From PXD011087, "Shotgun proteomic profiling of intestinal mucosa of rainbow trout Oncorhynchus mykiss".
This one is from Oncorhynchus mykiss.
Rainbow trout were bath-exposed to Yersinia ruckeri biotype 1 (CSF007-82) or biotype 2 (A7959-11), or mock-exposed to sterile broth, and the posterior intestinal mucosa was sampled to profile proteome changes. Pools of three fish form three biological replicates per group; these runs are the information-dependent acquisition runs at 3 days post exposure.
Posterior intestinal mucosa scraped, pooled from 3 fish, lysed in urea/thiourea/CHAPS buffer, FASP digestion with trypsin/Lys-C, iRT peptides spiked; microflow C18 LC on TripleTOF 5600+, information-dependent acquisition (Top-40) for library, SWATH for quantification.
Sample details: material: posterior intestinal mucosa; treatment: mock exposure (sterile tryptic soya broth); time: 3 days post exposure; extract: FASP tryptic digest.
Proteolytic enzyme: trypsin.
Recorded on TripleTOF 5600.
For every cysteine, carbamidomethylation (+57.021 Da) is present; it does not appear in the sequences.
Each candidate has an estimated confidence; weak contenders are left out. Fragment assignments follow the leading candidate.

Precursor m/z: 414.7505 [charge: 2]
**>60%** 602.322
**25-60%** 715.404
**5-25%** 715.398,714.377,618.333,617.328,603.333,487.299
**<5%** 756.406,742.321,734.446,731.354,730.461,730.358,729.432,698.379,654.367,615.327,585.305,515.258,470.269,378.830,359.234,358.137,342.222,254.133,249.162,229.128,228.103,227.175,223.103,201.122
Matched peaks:
- y3 +ALR, 359.234
- y4 +Q, 487.299
- y5 +D, 602.322
- y6 +L, 715.404
- b2 +LL, 227.175
- b4 +DQ, 470.269
- y5-NH3, 585.305
- y6-NH3, 698.379
Peptide: LLDQALR
Reliability: 98%
Elemental formula: C36H65N11O11 | Calculated mass: 827.4865 Da | Precursor error: -0.1 ppm | Cleavages seen: 4 of 6 | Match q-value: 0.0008 | Residues the ladder does not order: A5-R7